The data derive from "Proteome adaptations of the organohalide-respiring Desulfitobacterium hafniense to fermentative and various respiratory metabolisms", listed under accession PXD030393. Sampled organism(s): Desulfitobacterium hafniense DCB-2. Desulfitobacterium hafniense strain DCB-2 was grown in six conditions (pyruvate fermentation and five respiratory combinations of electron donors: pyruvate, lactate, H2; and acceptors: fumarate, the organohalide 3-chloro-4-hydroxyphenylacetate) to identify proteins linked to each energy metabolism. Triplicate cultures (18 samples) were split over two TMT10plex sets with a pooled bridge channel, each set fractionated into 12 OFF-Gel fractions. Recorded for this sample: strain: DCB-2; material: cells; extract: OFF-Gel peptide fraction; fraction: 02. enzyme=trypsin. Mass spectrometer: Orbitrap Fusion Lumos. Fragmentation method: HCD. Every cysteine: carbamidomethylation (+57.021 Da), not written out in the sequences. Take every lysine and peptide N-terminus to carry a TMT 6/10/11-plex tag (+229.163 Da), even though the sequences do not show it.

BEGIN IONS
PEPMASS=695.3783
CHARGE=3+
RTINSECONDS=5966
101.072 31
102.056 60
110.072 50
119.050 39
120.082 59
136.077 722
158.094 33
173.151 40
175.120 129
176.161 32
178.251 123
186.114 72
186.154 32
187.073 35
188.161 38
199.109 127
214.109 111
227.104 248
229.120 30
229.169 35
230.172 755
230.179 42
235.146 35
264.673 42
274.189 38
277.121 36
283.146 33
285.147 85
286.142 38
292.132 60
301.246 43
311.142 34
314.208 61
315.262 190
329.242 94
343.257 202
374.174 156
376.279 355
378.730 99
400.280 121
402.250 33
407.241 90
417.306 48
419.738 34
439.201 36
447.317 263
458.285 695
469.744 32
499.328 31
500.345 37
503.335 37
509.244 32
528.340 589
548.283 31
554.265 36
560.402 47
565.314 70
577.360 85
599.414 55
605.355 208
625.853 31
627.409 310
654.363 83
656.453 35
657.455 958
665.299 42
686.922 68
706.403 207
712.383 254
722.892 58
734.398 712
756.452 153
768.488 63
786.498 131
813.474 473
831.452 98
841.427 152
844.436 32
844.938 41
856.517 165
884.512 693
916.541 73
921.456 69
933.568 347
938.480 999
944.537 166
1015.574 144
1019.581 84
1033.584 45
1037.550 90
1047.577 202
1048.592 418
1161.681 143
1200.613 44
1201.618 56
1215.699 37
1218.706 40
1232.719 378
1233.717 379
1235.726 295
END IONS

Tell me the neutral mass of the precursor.
Evaluating 3 × (m/z − 1.00728) gives 2083.113 Da.

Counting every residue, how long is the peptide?
16 residues in total.

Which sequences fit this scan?
VAQVEGAYVPEFYQVR (prob. 0.99)

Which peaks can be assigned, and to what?
101.07 imm(Q)
102.06 imm(E)
120.08 imm(F)
136.08 imm(Y)
158.09 y1-NH3
175.12 y1
230.17 cleaved tag
274.19 y2
286.14 int(VEG)
292.13 int(GAY)
301.25 a1
329.24 b1
374.17 int(PEF)
400.28 b2
402.25 y3
439.20 int(FYQ)
469.74 y7²⁺
500.35 a3
528.34 b3
548.28 y4-NH3
565.31 y4
599.41 a4
627.41 b4
665.30 int(PEFYQ)
712.38 y5
756.45 b5
813.47 b6
841.43 y6
856.52 a7
884.51 b7
921.46 y7-NH3
938.48 y7
1019.58 a8
1037.55 y8
1047.58 b8
1200.61 y9
1201.62 y9 isotope